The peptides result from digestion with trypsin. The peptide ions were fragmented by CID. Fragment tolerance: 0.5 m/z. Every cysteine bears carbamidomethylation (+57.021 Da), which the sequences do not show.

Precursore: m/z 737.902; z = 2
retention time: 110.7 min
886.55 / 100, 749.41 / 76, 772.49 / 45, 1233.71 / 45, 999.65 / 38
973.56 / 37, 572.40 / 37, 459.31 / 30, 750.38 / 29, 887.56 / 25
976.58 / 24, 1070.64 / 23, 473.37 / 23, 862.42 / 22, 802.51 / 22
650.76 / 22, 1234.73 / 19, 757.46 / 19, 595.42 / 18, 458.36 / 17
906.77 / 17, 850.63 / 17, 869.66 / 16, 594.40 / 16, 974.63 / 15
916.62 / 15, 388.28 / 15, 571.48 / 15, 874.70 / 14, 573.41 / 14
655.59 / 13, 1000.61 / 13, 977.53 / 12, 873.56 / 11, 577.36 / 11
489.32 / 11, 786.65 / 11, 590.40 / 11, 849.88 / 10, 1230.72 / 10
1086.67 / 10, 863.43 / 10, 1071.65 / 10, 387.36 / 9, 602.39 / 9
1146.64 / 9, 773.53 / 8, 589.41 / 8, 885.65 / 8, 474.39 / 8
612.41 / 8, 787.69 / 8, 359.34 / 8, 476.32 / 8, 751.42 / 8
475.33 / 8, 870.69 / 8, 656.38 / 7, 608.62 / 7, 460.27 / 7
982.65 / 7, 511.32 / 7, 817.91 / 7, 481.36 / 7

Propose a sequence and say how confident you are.
* QIYALNAEVNALR (0.99)

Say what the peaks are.
y3 359.34 | b3-NH3 388.28 | b4-H2O 458.36 | b4-NH3 459.31 | b4-NH3 isotope 460.27 | y4 473.37 | y4 isotope 474.39 | b4 476.32 | y5 572.40 | y5 isotope 573.41 | b5 589.41 | b7-NH3 757.46 | y7 772.49 | y7 isotope 773.53 | b8-H2O 885.65 | y8 886.55 | y8 isotope 887.56 | y9-NH3 982.65 | y9 999.65 | y9 isotope 1000.61 | y10 1070.64 | y10 isotope 1071.65 | y11 1233.71 | y11 isotope 1234.73